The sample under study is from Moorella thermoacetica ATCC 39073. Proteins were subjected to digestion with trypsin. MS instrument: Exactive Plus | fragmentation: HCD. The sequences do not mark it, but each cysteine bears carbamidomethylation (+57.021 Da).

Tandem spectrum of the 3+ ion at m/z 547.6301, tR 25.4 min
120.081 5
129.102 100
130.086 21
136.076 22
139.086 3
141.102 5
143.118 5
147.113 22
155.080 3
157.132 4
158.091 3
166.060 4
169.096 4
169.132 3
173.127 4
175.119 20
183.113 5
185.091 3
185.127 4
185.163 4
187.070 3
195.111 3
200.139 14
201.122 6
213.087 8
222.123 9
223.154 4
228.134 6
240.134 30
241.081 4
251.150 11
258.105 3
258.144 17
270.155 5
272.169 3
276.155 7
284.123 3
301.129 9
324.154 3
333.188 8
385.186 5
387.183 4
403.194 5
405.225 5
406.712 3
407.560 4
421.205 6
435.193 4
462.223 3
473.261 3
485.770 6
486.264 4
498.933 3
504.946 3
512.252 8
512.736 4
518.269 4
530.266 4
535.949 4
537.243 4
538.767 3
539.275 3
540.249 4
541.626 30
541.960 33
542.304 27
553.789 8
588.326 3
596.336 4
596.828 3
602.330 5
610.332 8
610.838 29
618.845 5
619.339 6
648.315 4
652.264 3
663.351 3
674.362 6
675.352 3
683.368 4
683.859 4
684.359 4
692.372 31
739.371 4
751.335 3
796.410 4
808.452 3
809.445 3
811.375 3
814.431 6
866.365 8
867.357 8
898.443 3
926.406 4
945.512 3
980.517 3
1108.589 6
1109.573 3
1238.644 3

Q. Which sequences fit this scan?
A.
#1 EKYHLRPEALQEK, probability 0.99

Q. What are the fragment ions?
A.
* 147.113 = y1
* 276.155 = y2
* 588.326 = y5
* 814.431 = y7
* 485.770 = y8^2+
* 542.304 = y9^2+
* 610.838 = y10^2+
* 407.560 = y10^3+
* 692.372 = y11^2+
* 258.144 = b2
* 421.205 = b3
* 619.339 = b10^2+
* 683.368 = b11^2+
* 129.102 = y1-H2O
* 130.086 = y1-NH3
* 387.183 = y3-NH3
* 796.410 = y7-H2O
* 602.330 = y10-NH3^2+
* 683.859 = y11-NH3^2+
* 240.134 = b2-H2O
* 403.194 = b3-H2O
* 540.249 = b4-H2O
* 809.445 = b6-H2O
* 405.225 = b6-H2O^2+
* 518.269 = b8-H2O^2+
* 553.789 = b9-H2O^2+
* 610.332 = b10-H2O^2+
* 674.362 = b11-H2O^2+
* 739.371 = b12-NH3^2+
* 541.626 = precursor-H2O^3+
* 541.960 = precursor-NH3^3+
* 157.132 = AL-CO internal
* 185.127 = AL internal
* 223.154 = HL-CO internal
* 251.150 = HL internal
* 301.129 = YH internal
* 136.076 = Imm-Y
* 684.359 = y11-NH3^2+ iso1